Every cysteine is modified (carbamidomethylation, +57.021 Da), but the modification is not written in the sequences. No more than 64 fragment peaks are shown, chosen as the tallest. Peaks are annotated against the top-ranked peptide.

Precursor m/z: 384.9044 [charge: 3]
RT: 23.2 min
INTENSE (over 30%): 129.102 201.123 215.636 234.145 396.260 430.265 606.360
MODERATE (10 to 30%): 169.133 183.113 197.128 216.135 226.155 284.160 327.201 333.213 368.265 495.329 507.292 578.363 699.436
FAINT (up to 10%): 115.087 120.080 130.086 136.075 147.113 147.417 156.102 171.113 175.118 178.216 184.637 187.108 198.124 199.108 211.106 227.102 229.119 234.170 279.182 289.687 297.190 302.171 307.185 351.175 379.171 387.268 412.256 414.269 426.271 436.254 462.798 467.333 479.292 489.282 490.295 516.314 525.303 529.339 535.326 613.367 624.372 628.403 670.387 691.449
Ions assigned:
| m/z | ion |
|---|---|
| 147.11 | y1 |
| 234.15 | y2 |
| 333.21 | y3 |
| 430.27 | y4 |
| 215.64 | y4++ |
| 529.34 | y5 |
| 628.40 | y6 |
| 699.44 | y7 |
| 414.27 | y8++ |
| 462.80 | y9++ |
| 229.12 | b2 |
| 525.30 | b5 |
| 624.37 | b6 |
| 129.10 | y1-H2O |
| 130.09 | y1-NH3 |
| 216.14 | y2-H2O |
| 412.26 | y4-H2O |
| 211.11 | b2-H2O |
| 436.25 | b4-H2O |
| 507.29 | b5-H2O |
| 606.36 | b6-H2O |
| 201.12 | a2 |
| 169.13 | int(VP-CO) |
| 171.11 | int(AV) |
| 187.11 | int(VS) |
| 197.13 | int(VP) |
| 226.16 | int(PK) |
| 284.16 | int(PVS) |
| 297.19 | int(PKA) |
| 396.26 | int(VPKA) |
| 495.33 | int(PKAVV) |
First choice: EVPKAVVPVSK, probability 99%
Elemental formula: C53H93N13O15 | Theoretical neutral mass: 1151.6914 Da | Intensity explained: 79% | Bond coverage: 9 of 10 | Precursor neutral mass: 1151.691 Da | Residues whose order the peaks leave open: E1-V2

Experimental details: Conditions of this sample: run type: standard; material: synthetic tryptic peptide pool. The peptide ions were fragmented by HCD; the mass spectrometer was Orbitrap Fusion ETD. The sample consists of synthetic peptides.